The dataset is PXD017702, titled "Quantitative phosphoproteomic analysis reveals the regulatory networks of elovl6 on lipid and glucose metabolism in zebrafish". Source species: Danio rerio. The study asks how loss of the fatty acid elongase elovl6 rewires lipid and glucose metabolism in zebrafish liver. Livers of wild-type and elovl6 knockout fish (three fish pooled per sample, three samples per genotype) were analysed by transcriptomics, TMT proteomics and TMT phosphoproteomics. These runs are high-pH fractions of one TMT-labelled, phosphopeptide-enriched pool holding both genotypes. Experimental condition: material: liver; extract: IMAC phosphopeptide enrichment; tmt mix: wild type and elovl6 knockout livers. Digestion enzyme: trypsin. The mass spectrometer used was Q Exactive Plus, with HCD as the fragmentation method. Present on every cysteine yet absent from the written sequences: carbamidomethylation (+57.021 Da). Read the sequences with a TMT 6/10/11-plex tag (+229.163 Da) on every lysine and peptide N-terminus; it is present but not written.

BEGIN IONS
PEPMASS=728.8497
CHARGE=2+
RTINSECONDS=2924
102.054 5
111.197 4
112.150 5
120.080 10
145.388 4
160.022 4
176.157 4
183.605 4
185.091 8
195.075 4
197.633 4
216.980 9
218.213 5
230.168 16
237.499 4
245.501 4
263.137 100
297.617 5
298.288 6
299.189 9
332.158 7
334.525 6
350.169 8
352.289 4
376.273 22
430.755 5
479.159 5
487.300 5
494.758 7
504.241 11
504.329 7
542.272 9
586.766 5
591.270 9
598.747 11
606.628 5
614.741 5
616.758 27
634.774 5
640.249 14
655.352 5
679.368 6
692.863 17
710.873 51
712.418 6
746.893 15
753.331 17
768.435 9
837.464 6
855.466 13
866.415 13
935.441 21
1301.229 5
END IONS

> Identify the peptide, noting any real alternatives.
{"S[Phospho]QDLLSPGSPF": "99%"}

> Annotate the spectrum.
y2 (263.137) | b6-H2O (935.441) | b4 (753.331) | intact tag (230.168) | b3 (640.249) | b6-H3PO4 (855.466) | b5 (866.415) | y5 (504.241) | imm(F) (120.080) | y6 (591.270) | b5-H3PO4 (768.435) | b3-H3PO4 (542.272) | internal-SP (185.091) | y3 (350.169) | y3-H2O (332.158) | b4-H3PO4 (655.352)

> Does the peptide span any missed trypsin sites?
No, none.